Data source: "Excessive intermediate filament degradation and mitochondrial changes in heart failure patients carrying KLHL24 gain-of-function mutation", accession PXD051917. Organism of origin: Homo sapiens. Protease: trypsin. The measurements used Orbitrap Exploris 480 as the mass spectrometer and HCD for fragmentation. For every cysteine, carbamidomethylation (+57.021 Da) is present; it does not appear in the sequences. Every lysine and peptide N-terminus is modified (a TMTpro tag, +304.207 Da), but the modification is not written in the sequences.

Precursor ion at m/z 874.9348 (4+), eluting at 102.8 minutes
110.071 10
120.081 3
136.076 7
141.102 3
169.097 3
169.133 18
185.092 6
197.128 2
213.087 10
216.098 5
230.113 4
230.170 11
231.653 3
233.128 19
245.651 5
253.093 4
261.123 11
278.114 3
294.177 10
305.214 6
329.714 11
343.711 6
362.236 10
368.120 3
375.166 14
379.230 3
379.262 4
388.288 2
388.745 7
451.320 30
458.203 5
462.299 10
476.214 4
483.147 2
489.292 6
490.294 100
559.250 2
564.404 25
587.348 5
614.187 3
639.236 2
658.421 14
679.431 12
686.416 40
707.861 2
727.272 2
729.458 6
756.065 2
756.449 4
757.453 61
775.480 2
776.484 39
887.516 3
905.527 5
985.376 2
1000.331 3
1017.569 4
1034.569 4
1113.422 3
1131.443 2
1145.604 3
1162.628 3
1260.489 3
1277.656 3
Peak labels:
ion	m/z
y1	451.320
y2	564.404
y3	679.431
y4	776.484
y4^2	388.745
y5	905.527
y6	1034.569
y7	1162.628
y8	1277.656
y9^2	707.861
b1	362.236
b2	490.294
b3	587.348
b4	686.416
b5	757.453
b7	1017.569
y5-H2O	887.516
y7-NH3	1145.604
a2	462.299
a4	658.421
a5	729.458
int AP-CO	141.102
int AP	169.097
int PV-CO	169.133
int PD-CO	185.092
int PV	197.128
int PD	213.087
int NT	216.098
int TQ	230.113
int PY-CO	233.128
int DH	253.093
int PY	261.123
int YN	278.114
int DDH	368.120
int PYN	375.166
int PYNT	476.214
int DDHD	483.147
immonium H	110.071
immonium F	120.081
immonium Y	136.076
tag ion	305.214
ID: GQPVAPYNTTQFLMDDHDQEEPDLK, very strong, 99%
Formula: C141[13C]14H236N34[15N]4O51S | Theoretical neutral mass: 3495.7113 Da | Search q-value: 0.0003 | Protein: Protein HEXIM1 (HEXIM1, O94992) | Location: 197-221 | Neutral mass: 3495.710 Da | Order not fixed by the main ion series: P6-Y7, N8-D16